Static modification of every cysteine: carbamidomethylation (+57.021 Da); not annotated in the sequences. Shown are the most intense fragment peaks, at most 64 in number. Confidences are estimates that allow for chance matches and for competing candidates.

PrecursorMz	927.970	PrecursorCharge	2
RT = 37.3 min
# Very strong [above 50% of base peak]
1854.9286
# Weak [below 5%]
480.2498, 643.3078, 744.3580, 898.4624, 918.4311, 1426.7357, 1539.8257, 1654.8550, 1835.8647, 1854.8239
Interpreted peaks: p = 1854.9286 | y14 = 1539.8257 | y15 = 1654.8550 | y13 = 1426.7357 | y4 = 480.2498 | y6 = 744.3580 | y5 = 643.3078 | b9 = 898.4624
Peptide call: AEDLGGNKINVTYFGEK [90%]
Modifications: none
Chemical formula: C82H127N21O28
Theoretical neutral mass: 1853.9159 Da
Intensity explained: 96%
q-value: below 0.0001
Precursor neutral mass: 1853.925 Da
Order taken from the database: A1-E2, G5-I9, N10-V11, F14-K17

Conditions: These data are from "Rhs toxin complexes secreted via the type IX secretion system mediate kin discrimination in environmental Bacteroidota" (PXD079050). Source species: Chryseobacterium nematophagum. Experimental condition: material: culture supernatant (secreted proteins); time: overnight culture; extract: TCA precipitation. Protease used: trypsin. Data acquired on timsTOF HT.